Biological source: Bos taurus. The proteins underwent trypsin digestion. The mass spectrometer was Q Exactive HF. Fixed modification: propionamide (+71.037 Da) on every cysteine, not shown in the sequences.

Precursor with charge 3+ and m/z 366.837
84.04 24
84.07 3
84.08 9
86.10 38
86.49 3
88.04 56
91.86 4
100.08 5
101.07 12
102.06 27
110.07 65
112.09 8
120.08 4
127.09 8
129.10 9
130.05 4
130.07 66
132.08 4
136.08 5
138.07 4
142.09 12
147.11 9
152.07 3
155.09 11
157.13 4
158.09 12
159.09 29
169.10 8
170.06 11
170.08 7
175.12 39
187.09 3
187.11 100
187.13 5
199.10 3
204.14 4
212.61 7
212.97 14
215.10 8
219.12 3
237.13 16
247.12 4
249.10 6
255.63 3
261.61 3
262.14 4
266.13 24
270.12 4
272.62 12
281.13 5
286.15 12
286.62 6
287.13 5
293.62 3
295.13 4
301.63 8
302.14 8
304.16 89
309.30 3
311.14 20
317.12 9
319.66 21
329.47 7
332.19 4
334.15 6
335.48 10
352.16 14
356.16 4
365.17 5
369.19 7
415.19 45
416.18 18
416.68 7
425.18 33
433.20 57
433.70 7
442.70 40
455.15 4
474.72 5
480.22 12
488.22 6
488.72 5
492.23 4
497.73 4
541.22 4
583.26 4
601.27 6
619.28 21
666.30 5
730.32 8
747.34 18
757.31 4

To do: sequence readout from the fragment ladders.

The precursor's neutral mass is 1097.489 Da, given m/z 366.837 and charge 3+.

The y series is read from the C-terminus and starts from water plus a proton (19.018):
y1 175.12: +156.10 = R
y2 304.16: +129.04 = E
y3 433.20: +129.04 = E
y4 619.28: +186.08 = W
y5 747.34: +128.06 = Q
From the last y ion to the whole peptide (MH+): 351.16 = a stretch of undetermined residues

Reading the b ions from the N-terminus, with a proton (1.007) as the start:
b2 215.10: +214.09 = a mass that would fit D + V
b3 352.16: +137.06 = H
b4 480.22: +128.06 = Q
b5 666.30: +186.08 = W
What is left from the last b ion to MH+ less water: 414.19 = a stretch of undetermined residues

So far the sequence reads [214.09]HQWEER, with masses in place of the unread parts.

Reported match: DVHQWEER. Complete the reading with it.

DV weighs 214.095, for the gap of 214.09.
Calculated mass 1097.489 Da; observed 1097.489 Da.

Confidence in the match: 99%
Annotation: {"187.11": "a2", "304.16": "y2", "110.07": "imm H", "433.20": "y3", "88.04": "a1", "415.19": "y3-H2O", "442.70": "y6 2+", "175.12": "y1", "159.09": "imm W", "102.06": "imm E", "84.04": "imm E-H2O", "266.13": "HQ internal", "619.28": "y4", "747.34": "y5", "237.13": "VH internal", "352.16": "b3", "480.22": "b4", "101.07": "imm Q", "158.09": "y1-NH3", "286.15": "y2-H2O", "301.63": "y4-NH3 2+", "215.10": "b2", "730.32": "y5-NH3", "112.09": "imm R-NH3", "433.70": "y6-H2O 2+", "334.15": "b3-H2O", "601.27": "y4-H2O", "287.13": "y2-NH3", "365.17": "y5-H2O 2+", "666.30": "b5", "492.23": "y7 2+"}